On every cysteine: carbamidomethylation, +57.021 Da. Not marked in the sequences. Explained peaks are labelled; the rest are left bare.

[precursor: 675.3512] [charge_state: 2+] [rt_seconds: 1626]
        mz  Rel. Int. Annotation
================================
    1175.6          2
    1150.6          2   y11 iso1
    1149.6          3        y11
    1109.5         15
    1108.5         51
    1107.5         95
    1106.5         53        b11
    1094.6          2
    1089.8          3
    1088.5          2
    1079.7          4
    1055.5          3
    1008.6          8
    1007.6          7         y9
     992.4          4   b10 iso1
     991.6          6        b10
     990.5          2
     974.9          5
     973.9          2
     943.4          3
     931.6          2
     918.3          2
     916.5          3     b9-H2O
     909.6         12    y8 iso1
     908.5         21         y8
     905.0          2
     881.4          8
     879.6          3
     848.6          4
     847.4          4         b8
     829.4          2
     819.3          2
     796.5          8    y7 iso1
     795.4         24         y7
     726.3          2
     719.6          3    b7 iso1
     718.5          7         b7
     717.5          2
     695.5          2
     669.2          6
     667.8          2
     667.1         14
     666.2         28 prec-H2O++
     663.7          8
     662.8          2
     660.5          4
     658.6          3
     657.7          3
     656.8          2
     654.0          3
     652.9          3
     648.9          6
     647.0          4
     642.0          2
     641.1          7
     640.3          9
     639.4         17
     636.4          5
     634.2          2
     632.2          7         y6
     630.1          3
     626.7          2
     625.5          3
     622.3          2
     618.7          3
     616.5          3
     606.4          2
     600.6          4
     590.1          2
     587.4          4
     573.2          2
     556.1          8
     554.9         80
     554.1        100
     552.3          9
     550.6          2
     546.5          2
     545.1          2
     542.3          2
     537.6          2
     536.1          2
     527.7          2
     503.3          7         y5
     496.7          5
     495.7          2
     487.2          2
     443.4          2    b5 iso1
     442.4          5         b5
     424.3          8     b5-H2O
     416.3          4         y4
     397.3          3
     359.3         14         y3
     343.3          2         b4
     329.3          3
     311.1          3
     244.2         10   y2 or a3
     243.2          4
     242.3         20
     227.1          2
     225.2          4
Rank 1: ISAAVLYESGDPK
Match confidence: 99%
Runners-up: none
Molecular formula: C60H96N14O21
Calculated monoisotopic mass: 1348.6874 Da
Intensity explained: 28%
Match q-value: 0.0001
Protein match: Uncharacterized protein (B2M23_00660, A0AAC9QR19)
Location: 1119-1131
Organism: Eubacterium limosum
Observed mass: 1348.688 Da

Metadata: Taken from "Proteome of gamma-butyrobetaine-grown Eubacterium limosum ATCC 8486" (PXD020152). Sample from Eubacterium limosum. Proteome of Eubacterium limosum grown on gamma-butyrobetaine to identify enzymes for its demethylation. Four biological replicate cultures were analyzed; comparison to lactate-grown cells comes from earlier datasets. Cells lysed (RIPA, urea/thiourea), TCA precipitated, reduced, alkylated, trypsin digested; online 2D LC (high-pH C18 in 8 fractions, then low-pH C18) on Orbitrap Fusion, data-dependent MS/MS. Experimental condition: strain: ATCC 8486; genome: CP019962.1; material: cells; treatment: gamma-butyrobetaine as growth substrate; dose: 50 mM; medium: defined anaerobic low salt medium. Cleaved with trypsin. Instrument for these spectra: Orbitrap Fusion. Low-resolution MS/MS; allow 0.5 m/z on fragment masses.